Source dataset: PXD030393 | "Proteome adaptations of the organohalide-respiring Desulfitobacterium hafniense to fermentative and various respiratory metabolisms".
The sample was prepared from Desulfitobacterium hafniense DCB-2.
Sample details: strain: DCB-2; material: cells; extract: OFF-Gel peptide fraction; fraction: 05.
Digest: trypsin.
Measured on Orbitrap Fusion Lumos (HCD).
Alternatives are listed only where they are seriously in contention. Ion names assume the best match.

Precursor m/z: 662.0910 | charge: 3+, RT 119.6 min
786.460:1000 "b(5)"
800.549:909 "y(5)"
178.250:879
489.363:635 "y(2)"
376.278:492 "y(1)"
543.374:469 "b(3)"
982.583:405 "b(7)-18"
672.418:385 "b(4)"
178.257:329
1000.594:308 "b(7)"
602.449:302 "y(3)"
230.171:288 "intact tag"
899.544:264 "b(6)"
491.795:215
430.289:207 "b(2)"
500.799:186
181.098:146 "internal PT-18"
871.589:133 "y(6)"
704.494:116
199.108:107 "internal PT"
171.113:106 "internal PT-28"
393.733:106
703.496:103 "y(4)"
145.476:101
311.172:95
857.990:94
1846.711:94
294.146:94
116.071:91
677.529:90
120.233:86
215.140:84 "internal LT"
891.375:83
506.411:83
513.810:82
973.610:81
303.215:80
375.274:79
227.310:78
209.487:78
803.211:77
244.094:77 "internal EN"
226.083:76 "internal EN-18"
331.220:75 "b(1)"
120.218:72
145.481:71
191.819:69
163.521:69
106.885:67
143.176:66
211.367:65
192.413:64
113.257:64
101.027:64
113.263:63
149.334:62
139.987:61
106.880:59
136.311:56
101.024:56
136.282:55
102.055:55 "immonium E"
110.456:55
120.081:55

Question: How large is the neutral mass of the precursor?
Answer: By the relation M = (m/z − 1.00728) × 3, M is 1983.251 Da.

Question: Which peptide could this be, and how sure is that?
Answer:
- (+229.16)-TVLENLTLAPTLIK(+229.16) (99%)

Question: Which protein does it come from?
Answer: ABC transporter related (Dhaf_1042, B8FZM8), residues 93 to 106.